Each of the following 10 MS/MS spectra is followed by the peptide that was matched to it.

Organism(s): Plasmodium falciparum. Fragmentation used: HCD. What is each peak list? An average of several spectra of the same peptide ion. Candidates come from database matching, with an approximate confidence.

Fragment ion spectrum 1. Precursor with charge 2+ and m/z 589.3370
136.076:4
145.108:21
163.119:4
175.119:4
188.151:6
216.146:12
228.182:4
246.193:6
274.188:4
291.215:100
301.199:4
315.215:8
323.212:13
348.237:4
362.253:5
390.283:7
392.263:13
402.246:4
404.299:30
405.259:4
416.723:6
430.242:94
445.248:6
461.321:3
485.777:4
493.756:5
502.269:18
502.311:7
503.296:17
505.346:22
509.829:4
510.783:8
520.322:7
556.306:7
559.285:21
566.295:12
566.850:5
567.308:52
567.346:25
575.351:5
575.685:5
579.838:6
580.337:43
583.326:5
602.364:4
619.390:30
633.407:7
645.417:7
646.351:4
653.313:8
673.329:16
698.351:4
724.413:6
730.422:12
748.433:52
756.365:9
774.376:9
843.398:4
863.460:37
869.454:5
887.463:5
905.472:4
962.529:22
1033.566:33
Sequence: [iTRAQ4plex]-AVDENTLK[iTRAQ4plex] [99%]
Theoretical neutral mass: 1176.6594 Da
Explained intensity: 62%
Protein's organism: Plasmodium falciparum
Identified fragments:
  291.215 y1 +K[iTRAQ4plex]
  404.299 y2 +L
  505.346 y3 +T
  619.390 y4 +N
  748.433 y5 +E
  863.460 y6 +D
  962.529 y7 +V
  216.146 b1 +[iTRAQ4plex]-A
  315.215 b2 +V
  430.242 b3 +D
  559.285 b4 +E
  673.329 b5 +N
  774.376 b6 +T
  887.463 b7 +L
  274.188 y1-NH3
  602.364 y4-NH3
  730.422 y5-H2O
  756.365 b6-H2O
  869.454 b7-H2O
  188.151 a1
  402.246 a3
  580.337 prec-H2O 2+
  145.108 tag ion

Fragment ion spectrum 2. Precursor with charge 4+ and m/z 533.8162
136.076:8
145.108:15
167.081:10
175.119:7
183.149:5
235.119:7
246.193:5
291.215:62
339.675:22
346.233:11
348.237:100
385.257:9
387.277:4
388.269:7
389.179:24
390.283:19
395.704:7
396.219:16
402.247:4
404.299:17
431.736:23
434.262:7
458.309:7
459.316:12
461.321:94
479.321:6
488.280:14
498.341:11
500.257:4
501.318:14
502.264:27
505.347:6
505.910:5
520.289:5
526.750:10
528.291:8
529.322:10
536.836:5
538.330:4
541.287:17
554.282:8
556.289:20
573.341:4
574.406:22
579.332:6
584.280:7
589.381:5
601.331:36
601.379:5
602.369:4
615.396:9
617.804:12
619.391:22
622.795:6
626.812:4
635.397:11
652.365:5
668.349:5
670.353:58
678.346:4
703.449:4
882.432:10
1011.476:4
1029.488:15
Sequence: [iTRAQ4plex]-GGGPQHLAILSQPINTIK[iTRAQ4plex] [99%]
Theoretical neutral mass: 2131.2357 Da
Explained intensity: 25%
Identified fragments:
  291.215 y1 +K[iTRAQ4plex]
  404.299 y2 +I
  505.347 y3 +T
  619.391 y4 +N
  541.287 b5
  678.346 b6 +H
  339.675 b6 2+
  396.219 b7 2+ +L
  431.736 b8 2+ +A
  488.280 b9 2+ +I
  652.365 b12 2+ +LSQ
  387.277 y2-NH3
  601.379 y4-H2O
  602.369 y4-NH3
  145.108 tag ion

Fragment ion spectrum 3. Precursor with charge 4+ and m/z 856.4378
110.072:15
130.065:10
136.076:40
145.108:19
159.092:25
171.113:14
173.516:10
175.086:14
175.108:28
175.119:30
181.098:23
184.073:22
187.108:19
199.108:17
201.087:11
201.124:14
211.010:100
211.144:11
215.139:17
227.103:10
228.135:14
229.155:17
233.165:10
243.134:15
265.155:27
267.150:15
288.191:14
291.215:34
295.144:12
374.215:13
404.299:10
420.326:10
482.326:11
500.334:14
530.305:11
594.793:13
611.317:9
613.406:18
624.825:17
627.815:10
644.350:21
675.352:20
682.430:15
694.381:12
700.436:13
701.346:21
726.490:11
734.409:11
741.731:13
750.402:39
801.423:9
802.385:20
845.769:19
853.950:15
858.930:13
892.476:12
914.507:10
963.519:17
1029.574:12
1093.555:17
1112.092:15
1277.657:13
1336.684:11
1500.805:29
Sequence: [iTRAQ4plex]-FNTSIRDFEFW[Oxidation]LSEAETLLAMK[iTRAQ4plex]DQAR [90%]
Theoretical neutral mass: 3421.7220 Da
Explained intensity: 18%
Identified fragments:
  175.119 y1 +R
  374.215 y3 +QA
  892.476 y6 +MK[iTRAQ4plex]D
  963.519 y7 +A
  853.950 y14 2+
  627.815 b9 2+
  701.346 b10 2+ +F
  802.385 b11 2+ +W[Oxidation]
  858.930 b12 2+ +L
  801.423 y13-H2O 2+
  159.092 W immonium
  145.108 tag ion

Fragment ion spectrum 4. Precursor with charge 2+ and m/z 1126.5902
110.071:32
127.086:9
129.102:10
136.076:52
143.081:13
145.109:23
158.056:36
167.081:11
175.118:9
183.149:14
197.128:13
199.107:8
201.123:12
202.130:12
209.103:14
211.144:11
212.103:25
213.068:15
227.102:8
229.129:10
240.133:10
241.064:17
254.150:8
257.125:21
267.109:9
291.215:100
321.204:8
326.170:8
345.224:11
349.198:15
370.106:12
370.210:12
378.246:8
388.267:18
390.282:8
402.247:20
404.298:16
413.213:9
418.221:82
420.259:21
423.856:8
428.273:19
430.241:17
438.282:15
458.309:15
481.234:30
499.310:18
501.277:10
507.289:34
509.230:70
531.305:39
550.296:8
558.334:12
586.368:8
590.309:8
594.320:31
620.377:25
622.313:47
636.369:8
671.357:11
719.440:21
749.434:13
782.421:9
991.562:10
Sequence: [iTRAQ4plex]-GFC[Carbamidomethyl]IPNMIMPIDVLSEK[iTRAQ4plex] [99%]
Theoretical neutral mass: 2251.1658 Da
Explained intensity: 38%
Identified fragments:
  291.215 y1 +K[iTRAQ4plex]
  420.259 y2 +E
  507.289 y3 +S
  620.377 y4 +L
  719.440 y5 +V
  202.130 b1 +[iTRAQ4plex]-G
  349.198 b2 +F
  509.230 b3 +C[Carbamidomethyl]
  622.313 b4 +I
  402.247 y2-H2O
  321.204 a2
  481.234 a3
  594.320 a4
  326.170 internal PID
  145.109 tag ion

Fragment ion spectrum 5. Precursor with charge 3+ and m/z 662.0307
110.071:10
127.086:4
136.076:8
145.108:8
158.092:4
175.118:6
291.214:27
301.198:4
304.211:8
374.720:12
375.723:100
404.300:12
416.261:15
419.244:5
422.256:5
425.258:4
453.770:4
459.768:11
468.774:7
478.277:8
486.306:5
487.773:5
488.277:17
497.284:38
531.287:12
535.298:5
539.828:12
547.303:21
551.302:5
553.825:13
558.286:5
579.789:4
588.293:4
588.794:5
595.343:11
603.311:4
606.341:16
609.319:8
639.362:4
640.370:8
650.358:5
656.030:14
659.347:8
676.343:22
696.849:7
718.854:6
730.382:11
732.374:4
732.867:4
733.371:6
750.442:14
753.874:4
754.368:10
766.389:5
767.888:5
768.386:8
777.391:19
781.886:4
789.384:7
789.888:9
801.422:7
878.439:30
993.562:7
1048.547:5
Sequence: [iTRAQ4plex]-AK[iTRAQ4plex]FDVSGLTTEQMLR [99%]
Theoretical neutral mass: 1983.0703 Da
Explained intensity: 54%
Identified fragments:
  175.118 y1 +R
  419.244 y3 +ML
  547.303 y4 +Q
  676.343 y5 +E
  777.391 y6 +T
  878.439 y7 +T
  1048.547 y9 +GL
  750.442 b4
  375.723 b4 2+
  425.258 b5 2+ +V
  468.774 b6 2+ +S
  993.562 b7 +G
  497.284 b7 2+
  553.825 b8 2+ +L
  158.092 y1-NH3
  609.319 y11-NH3 2+
  459.768 b6-H2O 2+
  488.277 b7-H2O 2+
  595.343 b9-H2O 2+
  656.030 prec-H2O 3+
  535.298 internal K[iTRAQ4plex]FD
  145.108 tag ion

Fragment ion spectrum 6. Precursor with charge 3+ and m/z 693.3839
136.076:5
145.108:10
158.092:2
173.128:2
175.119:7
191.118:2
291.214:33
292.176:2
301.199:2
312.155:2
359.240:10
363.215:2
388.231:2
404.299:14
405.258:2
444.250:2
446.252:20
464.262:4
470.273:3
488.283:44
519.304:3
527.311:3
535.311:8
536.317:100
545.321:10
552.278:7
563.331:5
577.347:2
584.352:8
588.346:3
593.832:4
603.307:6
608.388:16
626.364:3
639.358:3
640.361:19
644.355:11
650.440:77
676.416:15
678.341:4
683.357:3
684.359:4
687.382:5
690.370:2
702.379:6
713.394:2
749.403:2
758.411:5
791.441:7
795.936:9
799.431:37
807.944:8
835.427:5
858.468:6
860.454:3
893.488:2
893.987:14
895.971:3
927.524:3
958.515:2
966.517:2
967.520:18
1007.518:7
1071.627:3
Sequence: [iTRAQ4plex]-FATVEVTDK[iTRAQ4plex]PVDEALR [99%]
Theoretical neutral mass: 2077.1299 Da
Explained intensity: 62%
Identified fragments:
  175.119 y1 +R
  359.240 y3 +AL
  488.283 y4 +E
  603.307 y5 +D
  702.379 y6 +V
  799.431 y7 +P
  1071.627 y8 +K[iTRAQ4plex]
  536.317 y8 2+
  593.832 y9 2+ +D
  644.355 y10 2+ +T
  758.411 y12 2+ +EV
  807.944 y13 2+ +V
  858.468 y14 2+ +T
  893.987 y15 2+ +A
  292.176 b1 +[iTRAQ4plex]-F
  363.215 b2 +A
  464.262 b3 +T
  563.331 b4 +V
  791.441 b6 +EV
  1007.518 b8 +TD
  640.361 b9 2+ +K[iTRAQ4plex]
  795.936 b12 2+ +PVD
  860.454 b13 2+ +E
  895.971 b14 2+ +A
  158.092 y1-NH3
  470.273 y4-H2O
  527.311 y8-H2O 2+
  749.403 y12-H2O 2+
  446.252 b3-H2O
  545.321 b4-H2O
  687.382 prec-H2O 3+
  312.155 internal PVD
  388.231 internal DK[iTRAQ4plex]
  584.352 internal DK[iTRAQ4plex]PV
  588.346 internal VTDK[iTRAQ4plex]
  145.108 tag ion

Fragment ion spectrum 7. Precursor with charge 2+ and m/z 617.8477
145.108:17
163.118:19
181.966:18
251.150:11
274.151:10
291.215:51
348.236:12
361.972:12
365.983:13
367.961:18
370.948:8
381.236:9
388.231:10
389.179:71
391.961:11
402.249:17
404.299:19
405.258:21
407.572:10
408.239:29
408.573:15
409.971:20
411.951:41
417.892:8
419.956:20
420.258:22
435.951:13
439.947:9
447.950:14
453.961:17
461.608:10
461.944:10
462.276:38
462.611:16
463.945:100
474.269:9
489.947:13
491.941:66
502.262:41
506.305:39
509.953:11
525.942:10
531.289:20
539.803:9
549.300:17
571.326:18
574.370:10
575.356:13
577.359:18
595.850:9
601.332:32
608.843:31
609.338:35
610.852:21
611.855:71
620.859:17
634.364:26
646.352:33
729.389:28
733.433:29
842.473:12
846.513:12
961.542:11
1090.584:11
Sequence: [iTRAQ4plex]-EDIVQTNK[iTRAQ4plex] [99%]
Theoretical neutral mass: 1233.6809 Da
Explained intensity: 34%
Identified fragments:
  291.215 y1 +K[iTRAQ4plex]
  405.258 y2 +N
  506.305 y3 +T
  634.364 y4 +Q
  733.433 y5 +V
  846.513 y6 +I
  961.542 y7 +D
  274.151 b1 +[iTRAQ4plex]-E
  389.179 b2 +D
  502.262 b3 +I
  601.332 b4 +V
  729.389 b5 +Q
  388.231 y2-NH3
  474.269 a3
  608.843 prec-H2O 2+
  609.338 prec-NH3 2+
  145.108 tag ion

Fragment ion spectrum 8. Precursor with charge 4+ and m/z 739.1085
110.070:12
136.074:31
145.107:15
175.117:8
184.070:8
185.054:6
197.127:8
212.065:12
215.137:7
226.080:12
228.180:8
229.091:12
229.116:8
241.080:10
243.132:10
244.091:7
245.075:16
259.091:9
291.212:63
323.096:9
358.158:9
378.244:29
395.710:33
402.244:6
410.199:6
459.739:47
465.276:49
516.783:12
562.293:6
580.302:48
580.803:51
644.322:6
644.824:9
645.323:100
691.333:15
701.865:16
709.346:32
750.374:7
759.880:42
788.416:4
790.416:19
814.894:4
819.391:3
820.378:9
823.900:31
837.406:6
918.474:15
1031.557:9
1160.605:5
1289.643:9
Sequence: [iTRAQ4plex]-EK[iTRAQ4plex]EDQIEEIDELENNQEDSSK[iTRAQ4plex] [99%]
Theoretical neutral mass: 2952.4049 Da
Explained intensity: 79%
Identified fragments:
  291.212 y1 +K[iTRAQ4plex]
  378.244 y2 +S
  465.276 y3 +S
  580.302 y4 +D
  709.346 y5 +E
  837.406 y6 +Q
  790.416 b4
  395.710 b4 2+
  918.474 b5 +Q
  459.739 b5 2+
  1031.557 b6 +I
  1160.605 b7 +E
  580.803 b7 2+
  1289.643 b8 +E
  645.323 b8 2+
  701.865 b9 2+ +I
  823.900 b11 2+ +DE
  562.293 y4-H2O
  691.333 y5-H2O
  819.391 y6-H2O
  820.378 y6-NH3
  410.199 y6-H2O 2+
  750.374 b10-H2O 2+
  814.894 b11-H2O 2+
  215.137 internal IE-CO
  229.091 internal NN
  229.116 internal ID
  241.080 internal EE-H2O
  243.132 internal IE
  244.091 internal DQ
  245.075 internal ED
  259.091 internal EE
  358.158 internal EID
  402.244 internal K[iTRAQ4plex]E
  145.107 tag ion

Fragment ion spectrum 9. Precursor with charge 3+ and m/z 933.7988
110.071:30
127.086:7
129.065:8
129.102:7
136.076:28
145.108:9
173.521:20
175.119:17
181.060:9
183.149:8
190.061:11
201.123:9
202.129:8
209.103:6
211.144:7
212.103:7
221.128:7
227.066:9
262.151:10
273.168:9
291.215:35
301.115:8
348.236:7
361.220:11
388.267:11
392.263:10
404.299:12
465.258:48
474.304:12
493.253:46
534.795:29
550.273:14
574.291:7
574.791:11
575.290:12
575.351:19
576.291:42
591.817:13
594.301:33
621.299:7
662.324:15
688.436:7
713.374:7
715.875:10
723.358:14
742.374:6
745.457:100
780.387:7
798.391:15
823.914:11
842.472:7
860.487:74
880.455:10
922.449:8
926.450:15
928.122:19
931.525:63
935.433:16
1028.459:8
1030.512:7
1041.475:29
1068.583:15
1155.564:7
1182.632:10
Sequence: [iTRAQ4plex]-GAGYTFGQDISETFNHANGLTLVSR [99%]
Theoretical neutral mass: 2798.3746 Da
Explained intensity: 53%
Identified fragments:
  175.119 y1 +R
  262.151 y2 +S
  361.220 y3 +V
  474.304 y4 +L
  575.351 y5 +T
  688.436 y6 +L
  745.457 y7 +G
  202.129 b1 +[iTRAQ4plex]-G
  273.168 b2 +A
  493.253 b4 +GY
  594.301 b5 +T
  798.391 b7 +FG
  926.450 b8 +Q
  1041.475 b9 +D
  935.433 b16 2+
  842.472 y8-NH3
  576.291 b5-H2O
  723.358 b6-H2O
  780.387 b7-H2O
  465.258 a4
  928.122 prec-NH3 3+
  129.065 internal AG
  201.123 internal IS
  209.103 internal HA
  301.115 internal GQD
  110.071 H immonium
  136.076 Y immonium
  145.108 tag ion

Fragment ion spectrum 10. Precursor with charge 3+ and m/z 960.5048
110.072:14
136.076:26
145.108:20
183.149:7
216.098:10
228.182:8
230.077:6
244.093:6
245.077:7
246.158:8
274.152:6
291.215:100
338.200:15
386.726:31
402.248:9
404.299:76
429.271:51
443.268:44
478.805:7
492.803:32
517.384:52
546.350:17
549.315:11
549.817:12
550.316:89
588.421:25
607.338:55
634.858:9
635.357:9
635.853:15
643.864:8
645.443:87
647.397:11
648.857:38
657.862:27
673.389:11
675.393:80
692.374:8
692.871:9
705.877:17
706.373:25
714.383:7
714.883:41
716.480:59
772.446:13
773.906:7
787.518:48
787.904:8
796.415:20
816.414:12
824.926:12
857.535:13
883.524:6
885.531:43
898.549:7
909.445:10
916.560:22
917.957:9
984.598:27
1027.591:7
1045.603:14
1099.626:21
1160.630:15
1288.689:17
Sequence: [iTRAQ4plex]-EK[iTRAQ4plex]EPIVDNTNYGADEEAAGALLK[iTRAQ4plex] [99%]
Theoretical neutral mass: 2878.4926 Da
Explained intensity: 87%
Identified fragments:
  291.215 y1 +K[iTRAQ4plex]
  404.299 y2 +L
  517.384 y3 +L
  588.421 y4 +A
  645.443 y5 +G
  716.480 y6 +A
  787.518 y7 +A
  916.560 y8 +E
  1045.603 y9 +E
  1160.630 y10 +D
  1288.689 y12 +GA
  274.152 b1 +[iTRAQ4plex]-E
  546.350 b2 +K[iTRAQ4plex]
  675.393 b3 +E
  338.200 b3 2+
  772.446 b4 +P
  386.726 b4 2+
  885.531 b5 +I
  443.268 b5 2+
  984.598 b6 +V
  492.803 b6 2+
  1099.626 b7 +D
  550.316 b7 2+
  607.338 b8 2+ +N
  657.862 b9 2+ +T
  714.883 b10 2+ +N
  796.415 b11 2+ +Y
  824.926 b12 2+ +G
  917.957 b14 2+ +AD
  898.549 y8-H2O
  1027.591 y9-H2O
  648.857 b9-H2O 2+
  705.877 b10-H2O 2+
  706.373 b10-NH3 2+
  787.904 b11-NH3 2+
  816.414 b12-NH3 2+
  909.445 b14-NH3 2+
  246.158 a1
  647.397 a3
  857.535 a5
  216.098 internal NT
  230.077 internal DN
  244.093 internal GAD
  245.077 internal DE
  402.248 internal K[iTRAQ4plex]E
  136.076 Y immonium
  145.108 tag ion